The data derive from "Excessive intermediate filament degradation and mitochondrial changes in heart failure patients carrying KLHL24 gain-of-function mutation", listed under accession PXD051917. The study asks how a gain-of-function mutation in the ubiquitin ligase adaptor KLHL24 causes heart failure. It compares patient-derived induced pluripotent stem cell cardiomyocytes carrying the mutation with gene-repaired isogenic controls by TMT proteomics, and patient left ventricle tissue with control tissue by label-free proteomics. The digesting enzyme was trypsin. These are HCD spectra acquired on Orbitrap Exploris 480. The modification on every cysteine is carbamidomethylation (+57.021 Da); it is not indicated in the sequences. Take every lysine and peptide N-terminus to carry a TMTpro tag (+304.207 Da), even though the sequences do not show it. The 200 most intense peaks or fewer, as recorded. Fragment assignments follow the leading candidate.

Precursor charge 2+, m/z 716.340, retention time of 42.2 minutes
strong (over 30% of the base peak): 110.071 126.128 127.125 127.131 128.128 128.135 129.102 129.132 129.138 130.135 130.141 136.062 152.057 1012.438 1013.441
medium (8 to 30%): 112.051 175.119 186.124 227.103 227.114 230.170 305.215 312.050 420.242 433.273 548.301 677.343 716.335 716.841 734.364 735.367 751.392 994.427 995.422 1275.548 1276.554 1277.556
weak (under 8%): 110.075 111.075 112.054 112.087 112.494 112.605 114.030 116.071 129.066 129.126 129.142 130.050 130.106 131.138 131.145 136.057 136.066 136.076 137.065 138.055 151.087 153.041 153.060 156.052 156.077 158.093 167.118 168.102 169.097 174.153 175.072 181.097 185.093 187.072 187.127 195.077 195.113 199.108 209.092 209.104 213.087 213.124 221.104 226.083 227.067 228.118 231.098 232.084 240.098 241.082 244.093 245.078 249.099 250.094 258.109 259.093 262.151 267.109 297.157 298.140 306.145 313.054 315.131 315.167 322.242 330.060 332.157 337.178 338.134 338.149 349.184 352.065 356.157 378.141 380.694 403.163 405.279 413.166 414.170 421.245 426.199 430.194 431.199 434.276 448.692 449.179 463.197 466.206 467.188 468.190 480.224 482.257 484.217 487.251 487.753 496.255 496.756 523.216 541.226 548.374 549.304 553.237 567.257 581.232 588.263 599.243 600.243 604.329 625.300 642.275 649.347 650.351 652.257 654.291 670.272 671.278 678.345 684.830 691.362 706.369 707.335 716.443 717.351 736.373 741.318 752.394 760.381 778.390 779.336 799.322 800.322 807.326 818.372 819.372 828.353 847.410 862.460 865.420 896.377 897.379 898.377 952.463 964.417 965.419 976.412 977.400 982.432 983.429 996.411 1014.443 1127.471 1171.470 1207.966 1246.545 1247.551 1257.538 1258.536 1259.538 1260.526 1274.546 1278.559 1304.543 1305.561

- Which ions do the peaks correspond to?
  175.12: y1 +R
262.15: y2 +S
349.18: y3 +S
480.22: y4 +M
567.26: y5 +S
654.29: y6 +S
741.32: y7 +S
828.35: y8 +S
1012.44: y10 +PS
420.24: b1 +D
604.33: b3 +PS
691.36: b4 +S
778.39: b5 +S
865.42: b6 +S
952.46: b7 +S
158.09: y1-NH3
332.16: y3-NH3
463.20: y4-NH3
897.38: y9-H2O
994.43: y10-H2O
760.38: b5-H2O
847.41: b6-H2O
707.34: precursor-H2O(2+)
716.34: precursor(2+)
112.09: immonium R-NH3
305.22: cleaved tag
126.13: reporter
127.13: reporter
127.13: reporter
128.13: reporter
128.14: reporter
129.13: reporter
129.13: reporter
129.14: reporter
129.14: reporter
130.14: reporter
130.14: reporter
131.14: reporter
131.15: reporter
421.25: b1 13C
716.84: precursor(2+) 13C
898.38: y9-H2O 13C
995.42: y10-H2O 13C
1013.44: y10 13C
1014.44: y10 13C2

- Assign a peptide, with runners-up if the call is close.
  DPSSSSSMSSR (confidence 0.99)

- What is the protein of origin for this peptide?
  Roundabout homolog 1 (ROBO1, Q9Y6N7), residues 1600 to 1610.